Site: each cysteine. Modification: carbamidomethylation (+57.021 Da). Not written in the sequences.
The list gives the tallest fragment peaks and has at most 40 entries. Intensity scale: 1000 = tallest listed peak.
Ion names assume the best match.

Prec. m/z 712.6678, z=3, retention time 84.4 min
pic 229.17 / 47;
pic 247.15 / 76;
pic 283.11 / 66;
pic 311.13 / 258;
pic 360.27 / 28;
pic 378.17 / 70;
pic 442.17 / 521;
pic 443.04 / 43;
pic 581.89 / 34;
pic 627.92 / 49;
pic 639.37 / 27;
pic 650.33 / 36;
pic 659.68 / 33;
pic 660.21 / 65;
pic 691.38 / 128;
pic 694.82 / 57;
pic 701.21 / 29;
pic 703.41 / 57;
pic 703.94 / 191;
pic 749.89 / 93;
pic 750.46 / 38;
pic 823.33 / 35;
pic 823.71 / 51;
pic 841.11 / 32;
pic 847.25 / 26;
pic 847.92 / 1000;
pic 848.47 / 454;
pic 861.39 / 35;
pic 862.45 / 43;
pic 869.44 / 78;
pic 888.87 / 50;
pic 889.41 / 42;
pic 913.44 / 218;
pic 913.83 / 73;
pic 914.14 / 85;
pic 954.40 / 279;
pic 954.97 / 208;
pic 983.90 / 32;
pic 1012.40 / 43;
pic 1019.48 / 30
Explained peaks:
m/z 954.40: y10
m/z 749.89: y15^2
m/z 847.92: y17^2 +PV
m/z 913.44: y18^2 +M
m/z 311.13: b2 +M(+15.99)Y
m/z 442.17: b3 +M
m/z 823.33: y9-18
m/z 639.37: b11-18^2
m/z 283.11: a2
m/z 443.04: b3+i
Potential peptides:
#1 M(+15.99)YMPVPSFNVINGGSHAGNK (prob. 90%)
Modifications: oxidation on M1
Molecular formula: C93H142N26O28S2
Cleavages seen: 4 of 19
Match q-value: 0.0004
Residues the ladder does not order: M1-Y2, P4-V5, P6-V10, I11-K20

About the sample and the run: Origin (species): Prymnesium parvum. Cleavage enzyme: trypsin. Acquired on Orbitrap Fusion with CID. Fragment m/z values are accurate only to about 0.5.